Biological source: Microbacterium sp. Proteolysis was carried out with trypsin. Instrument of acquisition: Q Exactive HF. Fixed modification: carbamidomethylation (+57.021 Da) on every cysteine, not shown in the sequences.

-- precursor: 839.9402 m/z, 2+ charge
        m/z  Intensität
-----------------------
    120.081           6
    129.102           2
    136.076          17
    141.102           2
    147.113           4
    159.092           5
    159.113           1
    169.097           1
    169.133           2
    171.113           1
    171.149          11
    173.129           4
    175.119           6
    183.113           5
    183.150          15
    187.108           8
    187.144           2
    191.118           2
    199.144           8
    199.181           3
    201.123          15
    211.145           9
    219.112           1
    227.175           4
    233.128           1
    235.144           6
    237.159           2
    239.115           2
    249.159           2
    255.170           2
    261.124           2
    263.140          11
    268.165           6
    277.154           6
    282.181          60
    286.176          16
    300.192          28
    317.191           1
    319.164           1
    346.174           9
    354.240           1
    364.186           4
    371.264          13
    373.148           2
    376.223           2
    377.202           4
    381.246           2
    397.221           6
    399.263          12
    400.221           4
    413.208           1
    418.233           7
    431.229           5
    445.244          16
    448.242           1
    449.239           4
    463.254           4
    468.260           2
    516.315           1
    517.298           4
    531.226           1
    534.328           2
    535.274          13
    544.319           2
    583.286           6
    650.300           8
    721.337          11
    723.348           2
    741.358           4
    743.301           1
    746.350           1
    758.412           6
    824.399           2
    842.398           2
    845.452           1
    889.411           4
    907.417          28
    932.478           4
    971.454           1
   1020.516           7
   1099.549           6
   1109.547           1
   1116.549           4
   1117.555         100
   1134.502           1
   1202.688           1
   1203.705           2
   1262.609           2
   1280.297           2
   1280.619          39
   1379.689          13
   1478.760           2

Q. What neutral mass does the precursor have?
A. 1677.866 Da, which is the difference m/z − 1.00728 multiplied by 2.

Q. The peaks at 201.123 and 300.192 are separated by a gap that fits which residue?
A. For a gap of 99.069, the match is valine (V), with residue mass 99.068.

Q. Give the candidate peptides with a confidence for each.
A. LSVVYPIWADSATQ(+0.98)K
Match confidence: very likely
Could also be: none found

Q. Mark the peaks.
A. y1 at 147.113, y3 at 377.202, y4 at 448.242, y5 at 535.274, y6 at 650.300, y7 at 721.337, y8 at 907.417, y10 at 1117.555, y11 at 1280.619, y12 at 1379.689, y13 at 1478.760, b2 at 201.123, b3 at 300.192, b4 at 399.263, y1-H2O at 129.102, y8-H2O at 889.411, y10-H2O at 1099.549, y11-H2O at 1262.609, b2-H2O at 183.113, b3-H2O at 282.181, b4-H2O at 381.246, b5-H2O at 544.319, a2 at 173.129, a4 at 371.264, internal SV-CO at 159.113, internal SV-H2O at 169.097, internal VV-CO at 171.149, internal PI-CO at 183.150, internal SV at 187.108, internal VV at 199.144, internal PI at 211.145, internal YP-CO at 233.128, internal VY-CO at 235.144, internal YP at 261.124, internal VY at 263.140, internal SVV-H2O at 268.165, internal SVV at 286.176, internal WAD at 373.148, internal PIW at 397.221, internal SVVY at 449.239, internal PIWA at 468.260, internal PIWAD at 583.286, imm Y at 136.076, imm W at 159.092

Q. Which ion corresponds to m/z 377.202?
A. m/z 377.202 = y3; the last 3 residues (TQK), charge 1+.